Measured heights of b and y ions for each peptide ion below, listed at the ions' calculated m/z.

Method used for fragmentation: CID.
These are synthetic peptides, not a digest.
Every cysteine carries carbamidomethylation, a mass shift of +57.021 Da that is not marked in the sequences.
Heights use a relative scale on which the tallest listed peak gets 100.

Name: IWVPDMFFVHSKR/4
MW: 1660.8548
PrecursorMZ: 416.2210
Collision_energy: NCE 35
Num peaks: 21
258.485 4 y(6)+++
264.156 1 y(4)++
300.171 5 b(2)
307.508 19 y(7)+++
313.690 14 y(5)++
351.188 22 y(8)+++
387.224 66 y(6)++
399.239 13 b(3)
421.882 4 y(10)+++
454.904 8 y(11)+++
460.759 100 y(7)++
496.292 3 b(4)
516.931 3 y(12)+++
526.279 20 y(8)++
527.305 5 y(4)
583.792 2 y(9)++
611.319 28 b(5)
632.319 3 y(10)++
636.815 4 b(10)++
742.359 16 b(6)
744.379 2 b(12)++

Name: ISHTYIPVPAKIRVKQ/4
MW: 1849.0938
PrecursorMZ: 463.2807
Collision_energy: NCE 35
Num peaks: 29
147.076 1 y(1)
301.650 1 b(5)++
313.875 23 y(8)+++
322.216 2 y(5)++
358.192 13 b(6)++
379.249 72 y(10)+++
386.264 3 y(6)++
406.719 38 b(7)++
416.943 2 y(11)+++
421.782 4 y(7)++
439.230 1 b(4)
456.253 11 b(8)++
470.309 78 y(8)++
471.298 10 y(12)+++
504.779 2 b(9)++
519.843 6 y(9)++
530.341 3 y(4)
550.667 8 y(14)+++
568.369 100 y(10)++
568.682 81 b(15)+++
579.677 9 y(15)+++
602.293 25 b(5)
604.345 2 b(11)++
624.911 2 y(11)++
643.425 4 y(5)
715.377 19 b(6)
771.520 3 y(6)
842.557 1 y(7)
911.499 2 b(8)

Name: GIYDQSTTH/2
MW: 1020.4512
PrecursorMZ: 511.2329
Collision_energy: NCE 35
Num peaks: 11
171.113 10 b(2)
334.176 10 b(3)
358.172 10 y(3)
426.180 100 y(7)++
445.204 23 y(4)
449.203 8 b(4)
573.263 15 y(5)
577.262 21 b(5)
664.294 5 b(6)
688.290 36 y(6)
851.353 79 y(7)

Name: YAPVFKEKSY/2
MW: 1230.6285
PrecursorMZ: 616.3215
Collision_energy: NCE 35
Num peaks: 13
235.108 2 b(2)
269.113 2 y(2)
482.269 1 b(8)++
499.271 100 y(8)++
525.785 6 b(9)++
526.251 3 y(4)
534.790 4 y(9)++
654.346 2 y(5)
801.414 10 y(6)
835.435 1 b(7)
900.483 2 y(7)
963.530 4 b(8)
997.535 9 y(8)